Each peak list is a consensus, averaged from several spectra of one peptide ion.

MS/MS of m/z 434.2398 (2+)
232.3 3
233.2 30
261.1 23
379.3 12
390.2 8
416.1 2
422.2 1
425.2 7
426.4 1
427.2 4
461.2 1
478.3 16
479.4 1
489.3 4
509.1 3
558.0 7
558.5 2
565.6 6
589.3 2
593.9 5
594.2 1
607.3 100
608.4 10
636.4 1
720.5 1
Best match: FIEVFGR
Estimated confidence: near certain
Formula: C42H62N10O10
Monoisotopic mass: 866.4650 Da
Bond coverage: 4 of 6
Organism: Schizosaccharomyces pombe
Order taken from the database: F1-I2, G6-R7
Peak labels: 607.3 = y5 | 233.2 = a2 | 261.1 = b2 | 478.3 = y4 | 379.3 = y3 | 608.4 = y5 isotope | 390.2 = b3 | 425.2 = precursor-H2O^2+ | 489.3 = b4 | 232.3 = y2 | 589.3 = y5-H2O | 636.4 = b5 | 479.4 = y4 isotope

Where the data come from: Source organism: Schizosaccharomyces pombe. The spectra were recorded with CID fragmentation. Expect fragment mass errors of up to 0.5 m/z.